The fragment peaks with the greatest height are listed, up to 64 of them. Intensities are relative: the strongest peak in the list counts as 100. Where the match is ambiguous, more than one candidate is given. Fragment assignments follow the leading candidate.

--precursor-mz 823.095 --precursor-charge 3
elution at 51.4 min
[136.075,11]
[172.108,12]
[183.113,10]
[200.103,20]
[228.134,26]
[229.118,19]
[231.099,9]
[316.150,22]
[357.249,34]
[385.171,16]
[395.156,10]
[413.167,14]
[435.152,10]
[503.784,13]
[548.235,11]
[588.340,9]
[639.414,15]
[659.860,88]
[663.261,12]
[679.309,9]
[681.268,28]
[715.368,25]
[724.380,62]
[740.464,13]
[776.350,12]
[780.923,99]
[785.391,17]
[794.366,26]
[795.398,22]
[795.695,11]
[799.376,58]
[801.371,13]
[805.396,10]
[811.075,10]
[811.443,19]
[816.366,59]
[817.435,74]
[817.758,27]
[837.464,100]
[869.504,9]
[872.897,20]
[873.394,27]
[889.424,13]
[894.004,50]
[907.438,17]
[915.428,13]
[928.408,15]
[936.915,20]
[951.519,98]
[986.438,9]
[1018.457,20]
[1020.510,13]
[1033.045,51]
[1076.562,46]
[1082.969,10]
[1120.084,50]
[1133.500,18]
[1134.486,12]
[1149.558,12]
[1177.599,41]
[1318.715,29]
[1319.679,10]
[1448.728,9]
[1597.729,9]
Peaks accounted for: y15 2+ = 837.464 | y14 2+ = 780.923 | y17 2+ = 951.519 | y12 2+ = 659.860 | y13 2+ = 724.380 | y18 2+ = 1033.045 | y20 2+ = 1120.084 | y16 2+ = 894.004 | y19 2+ = 1076.562 | y21 2+ = 1177.599 | y3 = 357.249 | y12 = 1318.715 | b6 = 681.268 | b7 = 794.366 | y13-H2O 2+ = 715.368 | b3 = 316.150 | b2 = 229.118 | b8 = 907.438 | b4-H2O = 385.171 | y6 = 639.414 | y7 = 740.464 | b9 = 1020.510 | b8-H2O = 889.424 | y9 2+ = 503.784 | b10 = 1149.558 | b7-H2O = 776.350 | b6-H2O = 663.261 | immonium Y = 136.075 | b5-H2O = 548.235 | y8 = 869.504 | internal ET = 231.099
Putative peptide: LN[Deamidated]SSYDLLIEPQSHETPGKPLK (99%)
Explained intensity: 62%
Bond coverage: 15 of 21
From protein: Pre-mRNA-splicing factor ATP-dependent RNA helicase-like protein cdc28 (cdc28, Q10752)
Taxon: Schizosaccharomyces pombe
Residues whose order the peaks leave open: P11-S13, P17-K19, P20-K22

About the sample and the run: In terms of species, the sample is from Schizosaccharomyces pombe. Sample details: strain: h- cwf28-TAP::KanMX4; genotype: Cwf28 C-terminally TAP-tagged; material: tandem affinity purification eluate from cells; treatment: bait: Cwf28-TAP; medium: YE + 5S, 32 °C; extract: tandem affinity purification, tryptic digest. Digestion: trypsin. The peptide ions were fragmented by HCD; the mass spectrometer was LTQ Orbitrap Elite.